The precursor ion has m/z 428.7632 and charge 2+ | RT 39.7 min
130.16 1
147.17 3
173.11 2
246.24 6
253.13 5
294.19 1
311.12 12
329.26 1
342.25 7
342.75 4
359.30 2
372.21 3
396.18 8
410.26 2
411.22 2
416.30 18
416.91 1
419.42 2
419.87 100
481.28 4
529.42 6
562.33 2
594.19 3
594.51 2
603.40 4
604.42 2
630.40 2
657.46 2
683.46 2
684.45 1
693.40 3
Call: QAQLGLVK
Confidence: 0.99
Mods: none | Chemical formula: C38H69N11O11 | Error: -6.9 ppm | Backbone bonds with an ion: 5 of 7 | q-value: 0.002 | Source protein: Methyltransferase (AB1Y20_017901, A0AB34JLY3) | Precursor neutral mass: 855.512 Da | Residues the ladder does not order: Q1-Q3
Peak identities:
| m/z | ion |
|---|---|
| 147.17 | y1 |
| 246.24 | y2 |
| 311.12 | b3-NH3 |
| 342.25 | y3-NH3 |
| 359.30 | y3 |
| 416.30 | y4 |
| 419.87 | prec-H2O^2 |
| 481.28 | b5-NH3 |
| 529.42 | y5 |
| 594.51 | b6-NH3 |
| 693.40 | b7-NH3 |

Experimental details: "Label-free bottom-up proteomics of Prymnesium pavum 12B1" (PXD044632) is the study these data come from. The sample comes from Prymnesium parvum. The sample: strain: 12B1; material: lyophilized cell pellet; extract: tryptic peptides (urea/SDS lysate). Digest: trypsin. The instrument was Orbitrap Fusion, and the fragmentation method was CID. Fragment masses are of low resolution, good to about 0.5 m/z.